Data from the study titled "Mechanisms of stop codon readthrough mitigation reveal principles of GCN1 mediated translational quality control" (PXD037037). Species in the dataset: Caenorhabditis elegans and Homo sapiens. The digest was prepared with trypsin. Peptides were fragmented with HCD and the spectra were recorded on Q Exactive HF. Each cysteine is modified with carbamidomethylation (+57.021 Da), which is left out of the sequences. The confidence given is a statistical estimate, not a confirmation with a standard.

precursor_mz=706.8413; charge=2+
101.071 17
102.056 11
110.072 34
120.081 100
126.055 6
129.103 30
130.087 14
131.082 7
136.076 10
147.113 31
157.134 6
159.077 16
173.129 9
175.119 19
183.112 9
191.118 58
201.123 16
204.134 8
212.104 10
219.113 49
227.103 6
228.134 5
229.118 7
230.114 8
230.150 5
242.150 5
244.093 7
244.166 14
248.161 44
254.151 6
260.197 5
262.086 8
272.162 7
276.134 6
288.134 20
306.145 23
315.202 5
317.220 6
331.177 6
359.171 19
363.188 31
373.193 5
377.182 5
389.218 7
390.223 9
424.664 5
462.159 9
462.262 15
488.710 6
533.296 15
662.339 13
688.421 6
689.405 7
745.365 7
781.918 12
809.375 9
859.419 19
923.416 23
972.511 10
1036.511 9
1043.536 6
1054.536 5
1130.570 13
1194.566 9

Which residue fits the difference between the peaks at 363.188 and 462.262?
Gap of 99.074 observed, consistent with residue mass 99.068 for valine (V).

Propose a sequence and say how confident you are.
FASALNM(+15.99)EAVDTK [firm]

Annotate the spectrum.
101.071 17 unassigned
102.056 11 immonium E
110.072 34 unassigned
120.081 100 immonium F
126.055 6 unassigned
129.103 30 y1-H2O+
130.087 14 y1-NH3+
131.082 7 internal-AS-CO
136.076 10 unassigned
147.113 31 y1+
157.134 6 unassigned
159.077 16 internal-AS
173.129 9 unassigned
175.119 19 unassigned
183.112 9 unassigned
191.118 58 a2+
201.123 16 unassigned
204.134 8 unassigned
212.104 10 internal-ASA-H2O
219.113 49 b2+
227.103 6 unassigned
228.134 5 internal-LN
229.118 7 unassigned
230.114 8 internal-ASA
230.150 5 y2-H2O+
242.150 5 unassigned
244.093 7 unassigned
244.166 14 unassigned
248.161 44 y2+
254.151 6 internal-SAL-H2O
260.197 5 unassigned
262.086 8 internal-NM(+15.99)
272.162 7 internal-SAL
276.134 6 unassigned
288.134 20 b3-H2O+
306.145 23 b3+
315.202 5 unassigned
317.220 6 unassigned
331.177 6 unassigned
359.171 19 b4-H2O+
363.188 31 y3+
373.193 5 unassigned
377.182 5 b4+
389.218 7 unassigned
390.223 9 unassigned
424.664 5 unassigned
462.159 9 unassigned
462.262 15 y4+
488.710 6 unassigned
533.296 15 y5+
662.339 13 y6+
688.421 6 unassigned
689.405 7 unassigned
745.365 7 unassigned
781.918 12 unassigned
809.375 9 y7+
859.419 19 y8-CH4SO+
923.416 23 y8+
972.511 10 unassigned
1036.511 9 y9+
1043.536 6 y10-CH4SO+
1054.536 5 unassigned
1130.570 13 y11-CH4SO+
1194.566 9 y11+

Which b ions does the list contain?
b2, b3 and b4.

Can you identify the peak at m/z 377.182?
m/z 377.182 is due to b4+, that is, the first 4 residues (FASA), charge 1+.

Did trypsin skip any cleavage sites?
Missed cleavages: none.